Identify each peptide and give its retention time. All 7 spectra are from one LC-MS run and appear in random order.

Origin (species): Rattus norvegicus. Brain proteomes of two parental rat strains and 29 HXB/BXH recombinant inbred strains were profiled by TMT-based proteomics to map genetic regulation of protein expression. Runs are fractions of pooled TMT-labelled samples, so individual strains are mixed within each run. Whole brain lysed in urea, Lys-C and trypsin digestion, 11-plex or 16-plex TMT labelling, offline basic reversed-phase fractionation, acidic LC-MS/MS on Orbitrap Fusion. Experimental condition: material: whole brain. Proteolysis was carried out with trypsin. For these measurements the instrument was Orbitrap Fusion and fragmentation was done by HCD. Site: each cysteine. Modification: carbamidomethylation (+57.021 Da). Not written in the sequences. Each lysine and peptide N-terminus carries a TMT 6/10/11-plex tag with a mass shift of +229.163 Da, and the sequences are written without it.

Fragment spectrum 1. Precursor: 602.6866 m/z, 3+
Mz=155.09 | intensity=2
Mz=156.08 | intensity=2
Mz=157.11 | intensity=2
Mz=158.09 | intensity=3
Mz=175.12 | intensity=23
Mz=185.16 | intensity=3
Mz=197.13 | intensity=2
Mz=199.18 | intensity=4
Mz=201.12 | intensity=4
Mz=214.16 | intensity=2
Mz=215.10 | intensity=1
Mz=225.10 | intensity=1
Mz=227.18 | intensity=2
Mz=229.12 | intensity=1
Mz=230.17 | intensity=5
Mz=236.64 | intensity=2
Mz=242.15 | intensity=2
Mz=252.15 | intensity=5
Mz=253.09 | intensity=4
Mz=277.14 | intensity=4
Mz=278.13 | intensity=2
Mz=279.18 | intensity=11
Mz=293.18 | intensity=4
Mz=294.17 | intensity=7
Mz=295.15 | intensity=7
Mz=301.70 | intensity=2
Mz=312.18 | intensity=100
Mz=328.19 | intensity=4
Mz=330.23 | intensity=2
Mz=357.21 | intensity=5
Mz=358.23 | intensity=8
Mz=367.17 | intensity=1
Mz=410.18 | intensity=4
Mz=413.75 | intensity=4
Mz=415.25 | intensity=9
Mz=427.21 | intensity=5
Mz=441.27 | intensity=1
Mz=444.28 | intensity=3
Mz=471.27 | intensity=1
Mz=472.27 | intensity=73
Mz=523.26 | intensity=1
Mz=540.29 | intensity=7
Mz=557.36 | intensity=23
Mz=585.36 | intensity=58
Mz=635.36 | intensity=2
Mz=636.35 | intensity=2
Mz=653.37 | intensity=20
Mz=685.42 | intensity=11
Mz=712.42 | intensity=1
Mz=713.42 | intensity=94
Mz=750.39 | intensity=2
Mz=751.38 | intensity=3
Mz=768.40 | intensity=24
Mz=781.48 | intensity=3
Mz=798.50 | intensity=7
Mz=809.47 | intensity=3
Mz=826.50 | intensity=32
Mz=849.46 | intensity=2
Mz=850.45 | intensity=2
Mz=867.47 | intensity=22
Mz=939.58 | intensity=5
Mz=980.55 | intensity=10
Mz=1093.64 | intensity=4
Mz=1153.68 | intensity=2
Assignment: QGGIQLLVDLLDHR
How sure: almost certain
Close rivals: -
Labelled peaks:
y1-H2O 157.11
y1-NH3 158.09
y1 175.12
internal LL-CO 199.18
internal DL-CO 201.12
internal IQ-CO 214.16
internal VD 215.10
internal DH-CO 225.10
internal LL 227.18
internal DL 229.12
tag ion 230.17
internal IQ 242.15
internal DH 253.09
y2-H2O 294.17
y2-NH3 295.15
y2 312.18
internal LVD 328.19
a1 330.23
b1 358.23
y3-NH3 410.18
b2 415.25
y3 427.21
internal LLVD 441.27
a3 444.28
b3 472.27
y4-NH3 523.26
y4 540.29
a4 557.36
b4 585.36
y5-H2O 635.36
y5-NH3 636.35
y5 653.37
a5 685.42
b5 713.42
y6-H2O 750.39
y6-NH3 751.38
y6 768.40
a6 798.50
b6-NH3 809.47
b6 826.50
y7-H2O 849.46
y7-NH3 850.45
y7 867.47
b7 939.58
y8 980.55
y9 1093.64
b9 1153.68
tR = 62.4 min

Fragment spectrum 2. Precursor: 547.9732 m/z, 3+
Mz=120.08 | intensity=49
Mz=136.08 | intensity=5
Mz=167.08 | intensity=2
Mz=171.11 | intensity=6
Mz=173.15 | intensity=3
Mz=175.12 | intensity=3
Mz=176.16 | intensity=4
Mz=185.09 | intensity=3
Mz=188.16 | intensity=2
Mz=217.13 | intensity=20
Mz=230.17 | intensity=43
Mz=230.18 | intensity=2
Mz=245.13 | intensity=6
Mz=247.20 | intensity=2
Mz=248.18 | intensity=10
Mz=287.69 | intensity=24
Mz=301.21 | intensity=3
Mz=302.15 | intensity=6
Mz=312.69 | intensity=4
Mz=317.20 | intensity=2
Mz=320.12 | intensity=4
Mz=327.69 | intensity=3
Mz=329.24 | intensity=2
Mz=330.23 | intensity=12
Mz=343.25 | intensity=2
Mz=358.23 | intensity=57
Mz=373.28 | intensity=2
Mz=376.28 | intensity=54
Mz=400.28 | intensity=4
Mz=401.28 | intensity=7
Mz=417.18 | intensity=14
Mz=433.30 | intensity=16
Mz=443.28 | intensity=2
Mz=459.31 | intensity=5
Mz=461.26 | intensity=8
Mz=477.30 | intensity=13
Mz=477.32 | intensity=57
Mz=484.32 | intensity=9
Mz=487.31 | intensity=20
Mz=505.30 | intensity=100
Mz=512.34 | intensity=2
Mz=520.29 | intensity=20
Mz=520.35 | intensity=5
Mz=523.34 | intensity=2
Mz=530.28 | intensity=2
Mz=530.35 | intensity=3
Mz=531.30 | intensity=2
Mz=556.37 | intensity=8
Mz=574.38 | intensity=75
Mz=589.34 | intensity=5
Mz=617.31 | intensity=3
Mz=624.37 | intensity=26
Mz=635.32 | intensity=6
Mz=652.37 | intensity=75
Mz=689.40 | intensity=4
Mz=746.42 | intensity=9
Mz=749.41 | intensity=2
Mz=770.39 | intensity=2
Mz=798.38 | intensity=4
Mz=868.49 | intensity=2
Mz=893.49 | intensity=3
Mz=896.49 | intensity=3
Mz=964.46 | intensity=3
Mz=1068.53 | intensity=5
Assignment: QFFPFGDPTK
How sure: almost certain
Close rivals: -
Labelled peaks:
imm F 120.08
internal FP-CO 217.13
tag ion 230.17
internal FP 245.13
y3^2 287.69
internal PFG 302.15
internal FGD 320.12
a1 330.23
b1 358.23
y1 376.28
internal PFGD 417.18
y2-H2O 459.31
a2 477.30
y2 477.32
b2 505.30
y3-H2O 556.37
y3 574.38
a3 624.37
b3 652.37
y4 689.40
y5 746.42
b4 749.41
a5 868.49
y6 893.49
b5 896.49
b7 1068.53
tR = 48.1 min

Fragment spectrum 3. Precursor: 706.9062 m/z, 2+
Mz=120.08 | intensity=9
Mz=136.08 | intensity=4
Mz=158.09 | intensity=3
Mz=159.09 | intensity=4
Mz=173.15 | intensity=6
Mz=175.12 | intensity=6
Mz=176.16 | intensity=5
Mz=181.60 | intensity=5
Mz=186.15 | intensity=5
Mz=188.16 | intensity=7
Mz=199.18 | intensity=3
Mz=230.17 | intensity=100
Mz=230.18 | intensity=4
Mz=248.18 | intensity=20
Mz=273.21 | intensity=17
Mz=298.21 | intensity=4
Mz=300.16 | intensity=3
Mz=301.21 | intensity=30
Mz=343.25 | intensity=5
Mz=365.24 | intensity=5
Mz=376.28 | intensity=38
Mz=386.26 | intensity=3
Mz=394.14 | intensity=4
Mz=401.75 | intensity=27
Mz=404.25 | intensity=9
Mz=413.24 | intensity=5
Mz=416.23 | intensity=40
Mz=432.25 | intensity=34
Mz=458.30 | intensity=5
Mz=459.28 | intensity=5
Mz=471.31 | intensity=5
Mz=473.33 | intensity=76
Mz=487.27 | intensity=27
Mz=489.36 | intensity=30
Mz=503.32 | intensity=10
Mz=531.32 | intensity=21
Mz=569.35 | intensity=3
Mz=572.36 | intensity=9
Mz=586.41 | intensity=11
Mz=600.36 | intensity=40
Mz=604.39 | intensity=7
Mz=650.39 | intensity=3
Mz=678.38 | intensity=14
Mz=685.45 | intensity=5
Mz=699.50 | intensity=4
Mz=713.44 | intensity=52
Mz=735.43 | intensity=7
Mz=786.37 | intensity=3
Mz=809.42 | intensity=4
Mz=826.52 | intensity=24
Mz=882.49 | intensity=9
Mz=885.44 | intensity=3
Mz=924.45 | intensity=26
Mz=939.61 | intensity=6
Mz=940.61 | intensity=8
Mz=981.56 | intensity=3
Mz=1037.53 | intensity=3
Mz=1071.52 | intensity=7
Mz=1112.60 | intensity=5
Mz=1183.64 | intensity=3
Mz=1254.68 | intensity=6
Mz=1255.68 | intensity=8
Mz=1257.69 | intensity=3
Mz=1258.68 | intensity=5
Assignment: AMVFMDIK
How sure: almost certain
Close rivals: -
Labelled peaks:
imm F 120.08
tag ion 230.17
a1 273.21
b1 301.21
y1 376.28
internal FMD 394.14
a2 404.25
b2 432.25
y2 489.36
a3 503.32
b3 531.32
y3 604.39
a4 650.39
b4 678.38
y4 735.43
b5 809.42
y5 882.49
b6 924.45
y6 981.56
b7 1037.53
y7 1112.60
tR = 47.5 min

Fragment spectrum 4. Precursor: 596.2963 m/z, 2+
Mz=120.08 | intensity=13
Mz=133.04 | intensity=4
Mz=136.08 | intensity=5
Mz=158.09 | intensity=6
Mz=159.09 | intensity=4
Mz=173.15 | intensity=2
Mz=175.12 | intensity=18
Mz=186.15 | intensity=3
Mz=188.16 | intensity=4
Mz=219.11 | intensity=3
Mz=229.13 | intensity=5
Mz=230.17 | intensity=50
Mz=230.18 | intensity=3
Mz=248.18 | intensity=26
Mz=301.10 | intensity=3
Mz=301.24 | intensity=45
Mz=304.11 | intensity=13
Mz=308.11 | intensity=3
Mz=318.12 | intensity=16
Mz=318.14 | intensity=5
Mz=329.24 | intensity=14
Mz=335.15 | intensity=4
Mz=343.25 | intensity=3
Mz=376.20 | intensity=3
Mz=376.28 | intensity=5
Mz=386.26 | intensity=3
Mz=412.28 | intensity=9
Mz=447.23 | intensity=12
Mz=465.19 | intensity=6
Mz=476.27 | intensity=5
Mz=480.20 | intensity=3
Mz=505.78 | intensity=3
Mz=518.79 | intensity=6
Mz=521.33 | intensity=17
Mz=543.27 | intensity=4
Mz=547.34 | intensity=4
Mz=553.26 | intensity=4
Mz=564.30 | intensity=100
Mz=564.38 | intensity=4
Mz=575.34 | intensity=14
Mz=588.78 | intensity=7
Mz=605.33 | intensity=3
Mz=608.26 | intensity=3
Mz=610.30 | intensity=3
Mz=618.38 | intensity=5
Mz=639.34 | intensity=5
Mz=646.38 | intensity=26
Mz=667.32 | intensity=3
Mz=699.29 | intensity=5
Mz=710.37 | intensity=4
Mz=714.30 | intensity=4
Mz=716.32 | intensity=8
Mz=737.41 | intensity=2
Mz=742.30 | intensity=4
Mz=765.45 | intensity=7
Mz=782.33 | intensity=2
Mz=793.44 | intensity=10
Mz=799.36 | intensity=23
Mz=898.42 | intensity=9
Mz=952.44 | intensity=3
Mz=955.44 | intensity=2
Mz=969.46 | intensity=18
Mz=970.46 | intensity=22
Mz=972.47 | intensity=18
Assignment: VM(ox)YAFCR
How sure: almost certain
Close rivals: -
Labelled peaks:
imm F 120.08
imm C(cam) 133.04
imm Y 136.08
y1-NH3 158.09
y1 175.12
tag ion 230.17
a1 301.24
y2-NH3 318.12
b1 329.24
y2 335.15
b2-CH4SO 412.28
y3-NH3 465.19
b2 476.27
y4 553.26
precursor-CH4SO^2 564.30
b3-CH4SO 575.34
b3 639.34
b4-CH4SO 646.38
y5-NH3 699.29
b4 710.37
y5 716.32
b5-CH4SO 793.44
y6-CH4SO 799.36
tR = 26.6 min

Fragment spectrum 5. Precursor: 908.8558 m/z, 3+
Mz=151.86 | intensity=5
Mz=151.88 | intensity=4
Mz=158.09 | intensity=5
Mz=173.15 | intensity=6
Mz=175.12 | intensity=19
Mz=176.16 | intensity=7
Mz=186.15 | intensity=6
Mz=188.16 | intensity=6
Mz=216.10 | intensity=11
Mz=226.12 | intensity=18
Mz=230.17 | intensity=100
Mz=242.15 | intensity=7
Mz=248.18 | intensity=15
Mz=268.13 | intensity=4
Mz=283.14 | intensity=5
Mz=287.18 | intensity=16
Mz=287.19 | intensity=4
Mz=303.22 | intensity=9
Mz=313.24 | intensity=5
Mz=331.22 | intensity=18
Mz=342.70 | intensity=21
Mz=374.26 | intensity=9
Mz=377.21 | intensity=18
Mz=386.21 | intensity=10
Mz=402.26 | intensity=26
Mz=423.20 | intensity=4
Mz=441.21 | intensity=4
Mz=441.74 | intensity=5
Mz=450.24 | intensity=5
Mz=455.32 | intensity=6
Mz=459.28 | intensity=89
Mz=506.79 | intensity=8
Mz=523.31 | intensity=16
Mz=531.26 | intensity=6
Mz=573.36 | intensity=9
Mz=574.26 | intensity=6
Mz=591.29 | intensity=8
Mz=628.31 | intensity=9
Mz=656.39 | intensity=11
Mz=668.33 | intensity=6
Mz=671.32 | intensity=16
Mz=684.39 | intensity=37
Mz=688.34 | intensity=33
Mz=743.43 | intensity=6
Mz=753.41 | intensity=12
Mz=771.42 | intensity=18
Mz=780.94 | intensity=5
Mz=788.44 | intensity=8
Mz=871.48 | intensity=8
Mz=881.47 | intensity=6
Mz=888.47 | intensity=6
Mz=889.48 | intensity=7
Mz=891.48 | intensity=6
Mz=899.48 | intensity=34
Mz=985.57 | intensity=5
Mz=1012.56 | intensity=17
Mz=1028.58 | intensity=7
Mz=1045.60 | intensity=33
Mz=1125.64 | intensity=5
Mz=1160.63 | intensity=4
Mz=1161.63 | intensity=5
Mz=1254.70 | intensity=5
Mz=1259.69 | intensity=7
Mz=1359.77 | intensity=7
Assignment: TAGPQSQLLAGIVVDKPPSTMR
How sure: almost certain
Close rivals: -
Labelled peaks:
y1-NH3 158.09
y1 175.12
internal QS 216.10
internal PQ 226.12
tag ion 230.17
internal QL 242.15
internal GPQ 283.14
a1 303.22
b1 331.22
a2 374.26
b2 402.26
internal PQSQ 441.21
internal KP 455.32
b3 459.28
y7^2 523.31
y5-NH3 574.26
y5 591.29
a5 656.39
y6-NH3 671.32
b5 684.39
y6 688.34
a6 743.43
b6-H2O 753.41
b6 771.42
a7 871.48
b7-H2O 881.47
b7 899.48
b8 1012.56
y7-NH3 1028.58
y7 1045.60
b9 1125.64
y8 1160.63
y8 iso1 1161.63
y9 1259.69
tR = 43.6 min

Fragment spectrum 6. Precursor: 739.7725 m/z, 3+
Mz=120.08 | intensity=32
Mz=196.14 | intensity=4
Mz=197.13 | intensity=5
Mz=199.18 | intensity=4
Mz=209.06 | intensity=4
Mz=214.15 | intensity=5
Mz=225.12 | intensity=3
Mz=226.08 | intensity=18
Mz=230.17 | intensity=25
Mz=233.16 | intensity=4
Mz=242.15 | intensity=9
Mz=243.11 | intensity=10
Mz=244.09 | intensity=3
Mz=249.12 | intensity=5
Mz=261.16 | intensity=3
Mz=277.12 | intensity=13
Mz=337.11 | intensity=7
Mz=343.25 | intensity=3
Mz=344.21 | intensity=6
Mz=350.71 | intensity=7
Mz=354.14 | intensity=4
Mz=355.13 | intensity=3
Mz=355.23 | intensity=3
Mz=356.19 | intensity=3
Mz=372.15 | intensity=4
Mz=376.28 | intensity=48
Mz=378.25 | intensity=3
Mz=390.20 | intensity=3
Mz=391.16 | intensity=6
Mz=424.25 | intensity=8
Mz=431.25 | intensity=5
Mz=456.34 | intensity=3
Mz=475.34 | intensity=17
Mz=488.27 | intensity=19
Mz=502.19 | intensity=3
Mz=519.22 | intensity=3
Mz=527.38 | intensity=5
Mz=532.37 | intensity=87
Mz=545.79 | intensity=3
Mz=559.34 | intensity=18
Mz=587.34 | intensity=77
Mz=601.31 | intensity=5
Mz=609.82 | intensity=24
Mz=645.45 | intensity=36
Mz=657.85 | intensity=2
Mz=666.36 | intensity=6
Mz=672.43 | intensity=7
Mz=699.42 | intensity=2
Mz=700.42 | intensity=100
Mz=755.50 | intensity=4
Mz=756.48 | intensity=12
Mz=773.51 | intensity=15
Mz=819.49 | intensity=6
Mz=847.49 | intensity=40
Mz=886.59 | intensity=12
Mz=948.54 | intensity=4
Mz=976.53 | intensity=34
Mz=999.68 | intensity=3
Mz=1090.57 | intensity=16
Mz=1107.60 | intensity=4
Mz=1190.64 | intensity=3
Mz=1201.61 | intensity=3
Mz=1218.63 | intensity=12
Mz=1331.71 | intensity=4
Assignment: NSGVLFENQLLQIGVK
How sure: almost certain
Close rivals: -
Labelled peaks:
imm F 120.08
internal QL-CO 214.15
internal EN-H2O 226.08
tag ion 230.17
internal LF-CO 233.16
internal QL 242.15
internal NQ 243.11
internal EN 244.09
internal FE-CO 249.12
internal LF 261.16
internal FE 277.12
b1 344.21
internal ENQ-H2O 354.14
internal QLL 355.23
internal NQL 356.19
internal ENQ 372.15
y1 376.28
internal LFE 390.20
internal FEN 391.16
b2 431.25
y2 475.34
b3 488.27
internal FENQ 519.22
y3 532.37
a4 559.34
b4 587.34
y4 645.45
a5 672.43
b5 700.42
y5-NH3 756.48
y5 773.51
a6 819.49
b6 847.49
y6 886.59
a7 948.54
b7 976.53
y7 999.68
b8 1090.57
a9 1190.64
b9-NH3 1201.61
b9 1218.63
b10 1331.71
tR = 56.8 min

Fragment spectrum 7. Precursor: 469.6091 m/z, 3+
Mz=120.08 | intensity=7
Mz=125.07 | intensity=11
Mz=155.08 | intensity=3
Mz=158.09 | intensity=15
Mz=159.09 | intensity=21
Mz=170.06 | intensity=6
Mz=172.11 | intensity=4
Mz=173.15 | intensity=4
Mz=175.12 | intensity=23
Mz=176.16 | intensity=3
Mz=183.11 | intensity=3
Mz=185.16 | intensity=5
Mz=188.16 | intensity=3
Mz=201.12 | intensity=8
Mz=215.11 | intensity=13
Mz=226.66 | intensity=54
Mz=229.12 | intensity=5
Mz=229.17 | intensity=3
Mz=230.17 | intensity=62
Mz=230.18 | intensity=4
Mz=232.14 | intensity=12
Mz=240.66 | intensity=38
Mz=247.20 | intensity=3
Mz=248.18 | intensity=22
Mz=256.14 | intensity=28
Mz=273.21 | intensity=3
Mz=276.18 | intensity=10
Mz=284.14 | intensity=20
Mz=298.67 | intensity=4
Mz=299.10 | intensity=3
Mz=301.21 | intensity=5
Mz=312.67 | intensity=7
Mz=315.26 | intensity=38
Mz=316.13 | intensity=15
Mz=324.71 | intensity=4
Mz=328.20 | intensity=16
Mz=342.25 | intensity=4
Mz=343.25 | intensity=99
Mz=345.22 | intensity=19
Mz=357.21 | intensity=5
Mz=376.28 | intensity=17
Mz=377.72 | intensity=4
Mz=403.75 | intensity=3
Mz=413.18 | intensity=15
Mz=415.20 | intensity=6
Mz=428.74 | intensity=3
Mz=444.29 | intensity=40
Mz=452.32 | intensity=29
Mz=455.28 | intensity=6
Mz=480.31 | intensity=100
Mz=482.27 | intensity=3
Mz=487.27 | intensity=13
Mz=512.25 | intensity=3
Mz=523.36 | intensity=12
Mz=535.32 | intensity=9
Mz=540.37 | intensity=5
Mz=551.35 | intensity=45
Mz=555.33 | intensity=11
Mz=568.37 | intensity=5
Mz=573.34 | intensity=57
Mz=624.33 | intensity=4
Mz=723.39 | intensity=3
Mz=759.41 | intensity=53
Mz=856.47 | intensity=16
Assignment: LHAPWEVLGR
How sure: almost certain
Close rivals: -
Labelled peaks:
y1-NH3 158.09
imm W 159.09
y1 175.12
internal EV-CO 201.12
y2-NH3 215.11
internal EV 229.12
tag ion 230.17
y2 232.14
b2^2 240.66
internal PW-CO 256.14
b3^2 276.18
internal PW 284.14
a1 315.26
internal WE 316.13
b4^2 324.71
y3-NH3 328.20
b1 343.25
y3 345.22
internal PWE 413.18
internal WEV 415.20
y7^2 428.74
y4 444.29
a2 452.32
b2 480.31
b6^2 482.27
internal PWEV 512.25
a3 523.36
b3 551.35
y5-H2O 555.33
y5 573.34
y6 759.41
y7 856.47
tR = 39.2 min